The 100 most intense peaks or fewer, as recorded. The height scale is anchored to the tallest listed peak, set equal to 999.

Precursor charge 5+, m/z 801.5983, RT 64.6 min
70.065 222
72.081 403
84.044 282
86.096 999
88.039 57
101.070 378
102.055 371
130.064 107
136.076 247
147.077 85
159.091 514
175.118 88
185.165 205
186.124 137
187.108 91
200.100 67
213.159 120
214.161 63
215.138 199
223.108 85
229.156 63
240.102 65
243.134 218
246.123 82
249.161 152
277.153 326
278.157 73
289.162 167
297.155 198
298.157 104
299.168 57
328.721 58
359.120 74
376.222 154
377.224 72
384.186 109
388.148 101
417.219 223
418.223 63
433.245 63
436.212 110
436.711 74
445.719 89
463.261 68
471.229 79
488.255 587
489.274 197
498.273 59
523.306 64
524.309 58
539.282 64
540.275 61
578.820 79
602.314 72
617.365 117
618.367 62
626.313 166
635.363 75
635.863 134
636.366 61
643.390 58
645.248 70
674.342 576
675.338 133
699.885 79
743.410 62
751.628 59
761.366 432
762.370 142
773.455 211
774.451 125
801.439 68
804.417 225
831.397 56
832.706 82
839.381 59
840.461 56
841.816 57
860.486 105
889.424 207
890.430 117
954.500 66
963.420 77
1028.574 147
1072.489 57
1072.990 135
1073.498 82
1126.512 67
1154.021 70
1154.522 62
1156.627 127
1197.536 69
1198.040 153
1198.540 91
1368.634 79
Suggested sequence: YLVLQGVSPAQLELVSYGEERPVATGNDEQSWAQNR
Estimated probability: 90%
Modifications: none | Elemental formula: C175H271N49O59 | Intensity explained: 74% | Bonds covered: 17 of 35 | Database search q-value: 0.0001 | Source protein: Peptidoglycan-associated lipoprotein (pal, A0A7L9GG11) | Position in protein: 125-160 | Species: Pseudomonas taiwanensis
Annotated peaks: imm P = 70.065, imm V = 72.081, imm E-H2O = 84.044, imm L/I = 86.096, imm D = 88.039, imm Q = 101.070, imm E = 102.055, imm Y = 136.076, imm W = 159.091, y1 = 175.118, internal LV-CO = 185.165, internal VS = 187.108, internal LV = 213.159, internal LE-CO = 215.138, internal LE = 243.134, a2 = 249.161, b2 = 277.153, b2 M+1 = 278.157, y2 = 289.162, internal PAQ = 297.155, internal LQG = 299.168, internal NDE = 359.120, b3 = 376.222, b3 M+1 = 377.224, internal SPAQ = 384.186, internal TGND = 388.148, y3 = 417.219, y3 M+1 = 418.223, y7-H2O^2 = 436.212, y7-H2O^2 M+1 = 436.711, y4-NH3 = 471.229, y4 = 488.255, internal PAQLE = 539.282, internal PVATGN = 540.275, b5 = 617.365, b5 M+1 = 618.367, y5 = 674.342, y6 = 761.366, y6 M+1 = 762.370, b7 = 773.455, b8 = 860.486, y7 = 889.424, y7 M+1 = 890.430, b10 = 1028.574, y19^2 = 1072.489, y19^2 M+1 = 1072.990, y19^2 M+2 = 1073.498, y20^2 = 1154.021, y20^2 M+1 = 1154.522, b11 = 1156.627, y21^2 = 1197.536, y21^2 M+1 = 1198.040, y21^2 M+2 = 1198.540

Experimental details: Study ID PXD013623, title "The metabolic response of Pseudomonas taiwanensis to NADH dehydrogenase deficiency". Species: Pseudomonas taiwanensis. Recorded for this sample: strain: VLB120; material: cells. The digestion used trypsin. Instrument of acquisition: 6550 iFunnel Q-TOF LC/MS.